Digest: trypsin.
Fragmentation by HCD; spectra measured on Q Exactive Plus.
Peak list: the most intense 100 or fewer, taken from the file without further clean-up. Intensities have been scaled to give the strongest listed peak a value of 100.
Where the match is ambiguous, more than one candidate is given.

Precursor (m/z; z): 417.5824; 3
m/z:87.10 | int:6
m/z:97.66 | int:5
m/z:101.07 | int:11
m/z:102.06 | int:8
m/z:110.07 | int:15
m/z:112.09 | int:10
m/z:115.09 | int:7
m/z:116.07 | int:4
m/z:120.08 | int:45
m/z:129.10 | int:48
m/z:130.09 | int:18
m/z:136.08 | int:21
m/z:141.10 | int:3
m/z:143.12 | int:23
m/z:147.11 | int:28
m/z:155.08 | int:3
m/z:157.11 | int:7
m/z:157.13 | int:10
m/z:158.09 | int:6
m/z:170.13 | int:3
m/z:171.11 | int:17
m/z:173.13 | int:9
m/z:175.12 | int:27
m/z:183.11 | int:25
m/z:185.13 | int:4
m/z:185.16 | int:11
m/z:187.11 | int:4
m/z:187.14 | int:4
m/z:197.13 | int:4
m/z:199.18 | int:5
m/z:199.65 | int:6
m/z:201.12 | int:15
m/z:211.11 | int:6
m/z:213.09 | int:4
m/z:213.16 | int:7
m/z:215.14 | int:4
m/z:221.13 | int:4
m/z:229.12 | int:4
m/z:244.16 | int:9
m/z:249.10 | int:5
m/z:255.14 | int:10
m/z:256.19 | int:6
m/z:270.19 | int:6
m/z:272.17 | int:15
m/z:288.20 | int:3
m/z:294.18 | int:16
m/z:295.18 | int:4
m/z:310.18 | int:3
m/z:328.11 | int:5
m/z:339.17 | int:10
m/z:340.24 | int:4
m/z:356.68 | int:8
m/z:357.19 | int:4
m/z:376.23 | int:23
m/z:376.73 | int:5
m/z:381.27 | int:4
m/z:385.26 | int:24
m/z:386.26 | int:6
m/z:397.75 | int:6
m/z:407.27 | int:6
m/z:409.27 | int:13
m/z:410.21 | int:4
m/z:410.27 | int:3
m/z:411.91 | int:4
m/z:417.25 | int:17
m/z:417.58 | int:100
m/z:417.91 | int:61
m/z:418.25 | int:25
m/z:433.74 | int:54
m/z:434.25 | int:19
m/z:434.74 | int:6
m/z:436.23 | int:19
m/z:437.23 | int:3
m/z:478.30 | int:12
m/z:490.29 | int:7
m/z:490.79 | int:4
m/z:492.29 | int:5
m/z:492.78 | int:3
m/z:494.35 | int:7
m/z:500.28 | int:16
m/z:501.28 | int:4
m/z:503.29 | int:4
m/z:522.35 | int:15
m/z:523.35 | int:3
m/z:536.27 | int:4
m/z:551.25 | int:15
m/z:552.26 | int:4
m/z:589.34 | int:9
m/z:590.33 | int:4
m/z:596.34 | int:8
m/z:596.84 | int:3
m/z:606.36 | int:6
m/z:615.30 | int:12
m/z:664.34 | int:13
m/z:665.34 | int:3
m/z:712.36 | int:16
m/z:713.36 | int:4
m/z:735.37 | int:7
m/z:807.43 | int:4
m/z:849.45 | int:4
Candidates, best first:
  RRLLPDDLPR [secure]
Chemical formula: C54H95N19O15
Calculated monoisotopic mass: 1249.7255 Da
Neutral mass: 1249.725 Da
Residues the ladder does not order: none
Ion assignments:
y1	175.12
y2	272.17
y3	385.26
y4	500.28
y5	615.30
y6	712.36
y6++	356.68
b2++	157.11
b4++	270.19
b6++	376.23
b7++	433.74
b8++	490.29
y1-NH3	158.09
y2-NH3	255.14
y7-H2O	807.43
b3-NH3	409.27
b4-NH3	522.35
b7-NH3	849.45
p-NH3+++	411.91
p+++	417.58
internal PDD	328.11
imm. R-NH3	112.09
y6++ isotope	357.19
b6++ isotope	376.73
y3 isotope	386.26
b3-NH3 isotope	410.27
p+++ isotope	417.91
p+++ 2nd isotope	418.25
b7++ isotope	434.25
b7++ 2nd isotope	434.74
b8++ isotope	490.79
y4 isotope	501.28
b4-NH3 isotope	523.35
y6 isotope	713.36